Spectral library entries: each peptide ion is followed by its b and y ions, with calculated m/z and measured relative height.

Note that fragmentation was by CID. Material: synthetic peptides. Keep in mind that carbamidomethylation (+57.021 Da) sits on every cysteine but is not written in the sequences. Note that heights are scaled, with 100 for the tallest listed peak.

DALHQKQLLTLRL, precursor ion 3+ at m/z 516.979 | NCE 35
<peaks>
187.0713,6% b2
251.6710,3% y4(2+)
283.1401,1% b5(2+)
288.2030,3% y2
300.1554,2% b3
308.2130,2% y5(2+)
347.1876,5% b6(2+)
401.2871,17% y3
411.2169,33% b7(2+)
428.7844,5% y7(2+)
437.2143,17% b4
467.7589,68% b8(2+)
492.8318,14% y8(2+)
502.3347,100% y4
524.3009,5% b9(2+)
556.8611,14% y9(2+)
565.2729,18% b5
574.8248,6% b10(2+)
615.4188,74% y5
625.3906,27% y10(2+)
631.3668,2% b11(2+)
681.9326,20% y11(2+)
693.3679,27% b6
709.4174,7% b12(2+)
717.4512,2% y12(2+)
728.5029,37% y6
821.4265,3% b7
856.5615,6% y7
934.5105,3% b8
</peaks>

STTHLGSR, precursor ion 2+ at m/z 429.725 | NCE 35
<peaks>
175.1190,8% y1
189.0870,8% b2
262.1510,5% y2
270.6425,1% b5(2+)
285.1613,53% y5(2+)
319.1725,70% y3
335.6852,100% y6(2+)
386.2090,17% y7(2+)
432.2565,5% y4
540.2776,33% b5
569.3154,42% y5
597.2991,3% b6
670.3631,43% y6
684.3311,4% b7
</peaks>

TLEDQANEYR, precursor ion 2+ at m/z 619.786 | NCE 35
<peaks>
175.1190,1% y1
215.1390,23% b2
326.6561,2% y5(2+)
338.1823,36% y2
344.1816,10% b3
459.2086,10% b4
467.2249,21% y3
512.7202,28% y8(2+)
569.2622,14% y9(2+)
581.2678,39% y4
587.2672,12% b5
652.3049,47% y5
658.3043,11% b6
772.3472,5% b7
780.3635,25% y6
895.3904,56% y7
901.3898,13% b8
1024.4330,100% y8
1064.4531,5% b9
</peaks>

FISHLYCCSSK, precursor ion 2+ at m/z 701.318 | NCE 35
<peaks>
234.1448,4% y2
261.1598,5% b2
321.1768,4% y3
348.1918,3% b3
402.6544,5% y6(2+)
459.1964,1% y7(2+)
461.2180,4% b7(2+)
481.2075,7% y4
485.2507,12% b4
527.7259,27% y8(2+)
541.2333,58% b8(2+)
571.2419,100% y9(2+)
584.7493,6% b9(2+)
598.3348,21% b5
627.7839,15% y10(2+)
628.2654,11% b10(2+)
641.2382,39% y5
761.3981,14% b6
804.3015,67% y6
917.3856,67% y7
921.4287,11% b7
1054.4445,26% y8
1081.4594,4% b8
1141.4764,41% y9
1168.4915,10% b9
1254.5605,3% y10
1255.5234,4% b10
</peaks>

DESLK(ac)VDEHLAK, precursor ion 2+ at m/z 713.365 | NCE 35
<peaks>
218.1499,4% y2
245.0768,8% b2
331.2340,6% y3
332.1089,10% b3
415.2005,2% b7(2+)
445.1929,4% b4
468.2929,20% y4
491.2718,13% y8(2+)
548.2513,22% b9(2+)
591.3299,70% y10(2+)
597.3355,40% y5
604.7933,1% b10(2+)
615.2985,16% b5
655.8512,22% y11(2+)
811.4308,100% y7
829.3938,5% b7
958.4364,3% b8
981.5364,76% y8
1094.6205,11% y9
1095.4952,13% b9
1181.6525,11% y10
1208.5793,21% b10
1279.6165,27% b11
</peaks>